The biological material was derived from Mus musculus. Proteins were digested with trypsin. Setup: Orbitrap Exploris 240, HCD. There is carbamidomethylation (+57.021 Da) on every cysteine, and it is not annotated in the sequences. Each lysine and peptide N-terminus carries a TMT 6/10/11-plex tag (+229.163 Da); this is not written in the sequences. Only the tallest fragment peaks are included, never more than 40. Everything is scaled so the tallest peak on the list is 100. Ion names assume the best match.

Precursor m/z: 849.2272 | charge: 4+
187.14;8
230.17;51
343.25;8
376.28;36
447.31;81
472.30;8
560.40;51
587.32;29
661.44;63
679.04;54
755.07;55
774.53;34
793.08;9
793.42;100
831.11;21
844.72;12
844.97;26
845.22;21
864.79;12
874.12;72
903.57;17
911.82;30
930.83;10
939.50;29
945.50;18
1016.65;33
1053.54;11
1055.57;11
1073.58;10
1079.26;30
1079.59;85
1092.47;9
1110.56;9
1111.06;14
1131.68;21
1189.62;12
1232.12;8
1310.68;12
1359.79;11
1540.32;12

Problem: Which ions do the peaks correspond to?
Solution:
y1+ +K: 376.28
y2+ +A: 447.31
y3+ +L: 560.40
y4+ +T: 661.44
y5+ +L: 774.53
y6+ +E: 903.57
y7+ +L: 1016.65
y8+ +D: 1131.68
y10+ +ID: 1359.79
b1+ +L: 343.25
b2+ +E: 472.30
b3+ +D: 587.32
b7+: 1092.47
b11+++: 679.04
b13+++ +ID: 755.07
b14++ +D: 1189.62
b14+++: 793.42
b15+++ +L: 831.11
b16++ +E: 1310.68
b16+++: 874.12
b17+++ +L: 911.82
b18+++ +T: 945.50
precursor-H2O++++: 844.72
precursor-NH3++++: 844.97
whole tag: 230.17
precursor-NH3++++ iso1: 845.22

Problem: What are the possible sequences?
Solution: LEDECSELKKDIDDLELTLAK
Posterior probability: 0.99
Other possibilities: none found

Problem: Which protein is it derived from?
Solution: Myosin-2 (Myh2, G3UW82), residues 950 to 970; number of other genes with the same peptide: 5.

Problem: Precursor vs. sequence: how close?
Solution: The mass error is +0.7 ppm, as the calculated m/z is 849.2266.

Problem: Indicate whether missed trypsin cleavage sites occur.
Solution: 2 altogether: after K9 and K10.

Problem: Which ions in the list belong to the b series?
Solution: b1, b2, b3, b7, b11, b13, b14, b15, b16, b17 and b18.